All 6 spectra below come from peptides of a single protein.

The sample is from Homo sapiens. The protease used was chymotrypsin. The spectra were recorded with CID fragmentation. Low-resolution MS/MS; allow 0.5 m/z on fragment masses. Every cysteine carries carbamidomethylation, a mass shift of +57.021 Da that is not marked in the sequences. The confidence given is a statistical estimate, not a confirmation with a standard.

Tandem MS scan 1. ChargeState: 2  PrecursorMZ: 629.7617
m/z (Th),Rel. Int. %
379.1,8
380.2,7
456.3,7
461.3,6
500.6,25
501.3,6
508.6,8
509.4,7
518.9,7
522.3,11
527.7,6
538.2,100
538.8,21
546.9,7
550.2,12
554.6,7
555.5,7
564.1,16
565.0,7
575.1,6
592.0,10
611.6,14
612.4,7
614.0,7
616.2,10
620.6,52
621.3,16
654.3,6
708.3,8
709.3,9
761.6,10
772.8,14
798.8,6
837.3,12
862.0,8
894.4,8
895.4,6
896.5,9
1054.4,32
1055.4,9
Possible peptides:
#1 SHPDLGTEGCW, probability 99%
Fragment annotation:
* 550.2 = b5
* 620.6 = precursor-H2O(2+)
* 708.3 = b7
* 709.3 = y6
* 837.3 = b8
* 894.4 = b9
* 1054.4 = b10
* 1055.4 = b10+i

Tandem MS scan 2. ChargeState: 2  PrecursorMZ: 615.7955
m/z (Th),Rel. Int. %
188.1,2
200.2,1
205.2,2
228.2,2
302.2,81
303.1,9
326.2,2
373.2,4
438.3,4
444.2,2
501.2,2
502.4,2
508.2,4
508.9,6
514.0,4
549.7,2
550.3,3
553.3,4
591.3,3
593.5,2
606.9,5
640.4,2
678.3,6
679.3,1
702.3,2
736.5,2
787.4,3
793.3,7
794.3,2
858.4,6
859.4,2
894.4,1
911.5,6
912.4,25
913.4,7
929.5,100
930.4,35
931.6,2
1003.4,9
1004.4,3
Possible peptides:
#1 NLPLDSM[Oxidation]AAPW, probability 99%
Fragment annotation:
* 188.1 = y1-NH3
* 200.2 = a2
* 205.2 = y1
* 228.2 = b2
* 302.2 = y2
* 373.2 = y3
* 438.3 = b4
* 444.2 = y4
* 553.3 = b5
* 591.3 = y5
* 606.9 = precursor-H2O(2+)
* 640.4 = b6
* 678.3 = y6
* 679.3 = y6+i
* 787.4 = b7
* 793.3 = y7
* 794.3 = y7+i
* 858.4 = b8
* 859.4 = b8+i
* 911.5 = b9-H2O
* 912.4 = b9-NH3
* 913.4 = b9-NH3+i
* 929.5 = b9
* 930.4 = b9+i
* 1003.4 = y9
* 1004.4 = y9+i

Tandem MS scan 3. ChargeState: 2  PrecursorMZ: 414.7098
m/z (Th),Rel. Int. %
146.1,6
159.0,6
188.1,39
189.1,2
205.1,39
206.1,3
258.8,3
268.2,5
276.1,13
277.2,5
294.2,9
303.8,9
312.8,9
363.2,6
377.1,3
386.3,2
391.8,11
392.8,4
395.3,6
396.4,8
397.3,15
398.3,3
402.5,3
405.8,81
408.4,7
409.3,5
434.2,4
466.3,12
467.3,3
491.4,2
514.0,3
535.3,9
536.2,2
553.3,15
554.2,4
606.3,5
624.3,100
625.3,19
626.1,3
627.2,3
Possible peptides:
#1 RHTASAW, probability 99%
Fragment annotation:
* 188.1 = y1-NH3
* 205.1 = y1
* 276.1 = y2
* 294.2 = b2
* 312.8 = b6(2+)
* 363.2 = y3
* 395.3 = b3
* 405.8 = precursor-H2O(2+)
* 434.2 = y4
* 466.3 = b4
* 467.3 = b4+i
* 535.3 = y5
* 553.3 = b5
* 554.2 = b5+i
* 606.3 = b6-H2O
* 624.3 = b6
* 625.3 = b6+i

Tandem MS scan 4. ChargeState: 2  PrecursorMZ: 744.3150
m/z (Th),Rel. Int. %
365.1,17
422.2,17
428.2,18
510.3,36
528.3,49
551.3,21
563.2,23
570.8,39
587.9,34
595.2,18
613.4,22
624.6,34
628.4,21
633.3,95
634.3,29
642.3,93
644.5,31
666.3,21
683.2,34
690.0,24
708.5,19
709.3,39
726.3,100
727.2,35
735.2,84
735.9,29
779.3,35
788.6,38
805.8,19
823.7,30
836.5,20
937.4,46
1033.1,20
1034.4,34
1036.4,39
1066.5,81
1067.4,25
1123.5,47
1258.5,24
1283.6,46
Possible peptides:
#1 TQSHPDLGTEGCW, probability 99%
Fragment annotation:
* 365.1 = y2
* 422.2 = y3
* 551.3 = b5 or y4
* 642.3 = b12(2+)
* 666.3 = b6
* 709.3 = y6
* 735.2 = precursor-H2O(2+)
* 779.3 = b7
* 836.5 = b8
* 937.4 = y8 or b9
* 1034.4 = y9
* 1066.5 = b10
* 1067.4 = b10+i
* 1123.5 = b11
* 1258.5 = y11
* 1283.6 = b12

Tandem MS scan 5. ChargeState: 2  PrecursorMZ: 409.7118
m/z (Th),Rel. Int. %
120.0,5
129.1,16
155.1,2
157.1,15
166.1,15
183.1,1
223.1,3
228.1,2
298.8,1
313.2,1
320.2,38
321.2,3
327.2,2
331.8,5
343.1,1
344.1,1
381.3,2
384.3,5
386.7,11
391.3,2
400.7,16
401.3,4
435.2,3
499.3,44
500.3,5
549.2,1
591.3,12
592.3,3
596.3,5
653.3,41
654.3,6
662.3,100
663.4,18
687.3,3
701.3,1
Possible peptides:
#1 GVARDPGF, probability 99%
Fragment annotation:
* 120.0 = immonium F
* 129.1 = a2
* 157.1 = b2
* 166.1 = y1
* 223.1 = y2
* 228.1 = b3
* 320.2 = y3
* 327.2 = b7(2+)
* 331.8 = y6(2+)
* 381.3 = y7(2+)
* 384.3 = b4
* 400.7 = precursor-H2O(2+)
* 435.2 = y4
* 499.3 = b5
* 500.3 = b5+i
* 591.3 = y5
* 592.3 = y5+i
* 596.3 = b6
* 653.3 = b7
* 654.3 = b7+i
* 662.3 = y6
* 663.4 = y6+i

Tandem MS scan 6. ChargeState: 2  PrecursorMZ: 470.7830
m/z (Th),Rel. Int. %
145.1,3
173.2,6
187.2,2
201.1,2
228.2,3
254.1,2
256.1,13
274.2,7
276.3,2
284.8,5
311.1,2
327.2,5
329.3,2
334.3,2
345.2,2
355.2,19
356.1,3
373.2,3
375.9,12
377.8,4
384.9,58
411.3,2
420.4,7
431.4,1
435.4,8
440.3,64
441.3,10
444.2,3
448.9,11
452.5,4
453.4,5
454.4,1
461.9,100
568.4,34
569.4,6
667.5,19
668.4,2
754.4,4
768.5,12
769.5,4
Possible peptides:
#1 TATVKPRPA, probability 99%
Fragment annotation:
* 145.1 = a2
* 173.2 = b2
* 187.2 = y2
* 256.1 = b3-H2O
* 274.2 = b3
* 284.8 = y5(2+)
* 355.2 = b4-H2O
* 356.1 = b4-H2O+i
* 373.2 = b4
* 375.9 = y7-H2O(2+)
* 384.9 = y7(2+)
* 420.4 = y8(2+)
* 440.3 = y4
* 441.3 = y4+i
* 461.9 = precursor-H2O(2+)
* 568.4 = y5
* 569.4 = y5+i
* 667.5 = y6
* 668.4 = y6+i
* 754.4 = b7
* 768.5 = y7
* 769.5 = y7+i

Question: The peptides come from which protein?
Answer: N-acetylmuramoyl-L-alanine amidase (PGLYRP2, Q96PD5).

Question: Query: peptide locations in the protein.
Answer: RHTASAW (47-53), NLPLDSMAAPW (139-149), TQSHPDLGTEGCW (237-249), SHPDLGTEGCW (239-249), GVARDPGF (307-314), TATVKPRPA (546-554).

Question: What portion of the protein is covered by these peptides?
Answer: That is 48 of 576 residues, so 8%.